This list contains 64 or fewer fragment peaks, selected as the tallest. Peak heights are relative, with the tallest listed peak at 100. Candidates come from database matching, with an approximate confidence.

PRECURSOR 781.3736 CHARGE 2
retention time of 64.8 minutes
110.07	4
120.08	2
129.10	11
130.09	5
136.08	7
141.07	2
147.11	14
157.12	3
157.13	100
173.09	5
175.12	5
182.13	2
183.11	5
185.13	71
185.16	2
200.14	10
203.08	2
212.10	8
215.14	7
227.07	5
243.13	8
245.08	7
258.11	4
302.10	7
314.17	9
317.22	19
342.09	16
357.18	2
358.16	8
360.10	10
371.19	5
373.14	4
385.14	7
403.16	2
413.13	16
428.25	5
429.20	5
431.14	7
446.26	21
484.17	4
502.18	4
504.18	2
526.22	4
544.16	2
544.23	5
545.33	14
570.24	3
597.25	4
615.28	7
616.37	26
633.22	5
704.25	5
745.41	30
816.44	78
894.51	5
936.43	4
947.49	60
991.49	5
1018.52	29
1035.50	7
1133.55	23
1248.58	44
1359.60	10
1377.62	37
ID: ALEN[Deamidated]DAMAEAVEGIK
Match confidence: 99%
Monoisotopic mass: 1560.7341 Da
Mass error: -1.0 ppm
Matched intensity: 83%
Backbone bonds with an ion: 12 of 14
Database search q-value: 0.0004
Protein: 30S ribosomal protein S1 (Pden_3786, A1B8K8)
Protein positions: 452-466
Organism: Paracoccus denitrificans
Precursor neutral mass: 1560.733 Da
Order not fixed by the main ion series: A1-L2, G13-I14
Marked peaks:
110.07	4 = ?
120.08	2 = ?
129.10	11 = y1-H2O+
130.09	5 = y1-NH3+
136.08	7 = ?
141.07	2 = ?
147.11	14 = y1+
157.12	3 = ?
157.13	100 = a2+
173.09	5 = ?
175.12	5 = ?
182.13	2 = ?
183.11	5 = ?
185.13	71 = b2+
185.16	2 = ?
200.14	10 = ?
203.08	2 = internal AM
212.10	8 = ?
215.14	7 = internal LE-CO
227.07	5 = internal EN[Deamidated]-H2O
243.13	8 = internal LE
245.08	7 = internal EN[Deamidated]
258.11	4 = ?
302.10	7 = internal N[Deamidated]DA
314.17	9 = b3+
317.22	19 = y3+
342.09	16 = internal EN[Deamidated]D-H2O
357.18	2 = internal AVEG
358.16	8 = internal LEN[Deamidated]
360.10	10 = internal EN[Deamidated]D
371.19	5 = internal AEAV
373.14	4 = ?
385.14	7 = ?
403.16	2 = ?
413.13	16 = ?
428.25	5 = y4-H2O+
429.20	5 = b4+
431.14	7 = internal EN[Deamidated]DA
446.26	21 = y4+
484.17	4 = ?
502.18	4 = ?
504.18	2 = ?
526.22	4 = ?
544.16	2 = ?
544.23	5 = b5+
545.33	14 = y5+
570.24	3 = ?
597.25	4 = b6-H2O+
615.28	7 = ?
616.37	26 = y6+
633.22	5 = ?
704.25	5 = ?
745.41	30 = y7+
816.44	78 = y8+
894.51	5 = ?
936.43	4 = ?
947.49	60 = y9+
991.49	5 = ?
1018.52	29 = y10+
1035.50	7 = ?
1133.55	23 = y11+
1248.58	44 = y12+
1359.60	10 = y13-H2O+
1377.62	37 = y13+

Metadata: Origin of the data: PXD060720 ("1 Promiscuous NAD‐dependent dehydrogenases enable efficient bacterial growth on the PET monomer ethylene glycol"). The sample was obtained from Paracoccus denitrificans SD1. Recorded for this sample: material: cells. Enzymatic digestion was performed using trypsin. Setup: Orbitrap Exploris 480, HCD.